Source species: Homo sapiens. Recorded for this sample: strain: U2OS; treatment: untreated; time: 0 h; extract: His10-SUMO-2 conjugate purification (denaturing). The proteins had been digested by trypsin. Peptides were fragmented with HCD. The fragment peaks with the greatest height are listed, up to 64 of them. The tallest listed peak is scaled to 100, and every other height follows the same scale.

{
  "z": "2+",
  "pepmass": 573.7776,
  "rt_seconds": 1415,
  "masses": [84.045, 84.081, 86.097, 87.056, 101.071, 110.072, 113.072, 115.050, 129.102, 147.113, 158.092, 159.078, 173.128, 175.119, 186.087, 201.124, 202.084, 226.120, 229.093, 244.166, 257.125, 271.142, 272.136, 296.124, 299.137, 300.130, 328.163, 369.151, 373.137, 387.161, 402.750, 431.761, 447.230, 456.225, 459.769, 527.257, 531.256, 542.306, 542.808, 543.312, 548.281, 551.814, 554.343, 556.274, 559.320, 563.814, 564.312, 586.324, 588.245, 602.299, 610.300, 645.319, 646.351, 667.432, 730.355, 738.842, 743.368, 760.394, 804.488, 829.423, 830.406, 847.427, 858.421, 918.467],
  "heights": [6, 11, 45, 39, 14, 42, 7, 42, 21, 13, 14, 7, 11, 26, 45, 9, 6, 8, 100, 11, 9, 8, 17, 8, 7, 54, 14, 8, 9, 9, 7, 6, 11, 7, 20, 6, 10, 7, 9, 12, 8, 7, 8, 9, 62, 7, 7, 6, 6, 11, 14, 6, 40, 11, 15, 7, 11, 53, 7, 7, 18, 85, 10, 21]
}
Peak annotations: 175.119 -> y1 +R; 559.320 -> y5; 646.351 -> y6 +S; 760.394 -> y7 +N; 847.427 -> y8 +S; 918.467 -> y9 +A; 115.050 -> b1 +[+43.0058]-A; 229.093 -> b2 +N; 300.130 -> b3 +A; 387.161 -> b4 +S; 158.092 -> y1-NH3; 743.368 -> y7-NH3; 829.423 -> y8-H2O; 830.406 -> y8-NH3; 369.151 -> b4-H2O; 87.056 -> a1; 272.136 -> a3; 159.078 -> internal AS; 173.128 -> internal SL-CO; 186.087 -> internal NA; 201.124 -> internal SL; 202.084 -> internal SN; 299.137 -> internal NSP; 86.097 -> immonium L/I
Peptide call: [+43.0058]-ANASNSPSSLR [very strong, 99%]
Calculated mass: 1145.5425 Da | Precursor mass error: -1.6 ppm | Backbone bonds with an ion: 7 of 10 | From protein: BEN domain-containing protein 3 (BEND3, Q5T5X7) | Location: 159-169 | Precursor neutral mass: 1145.541 Da | Residues whose order the peaks leave open: P7-L10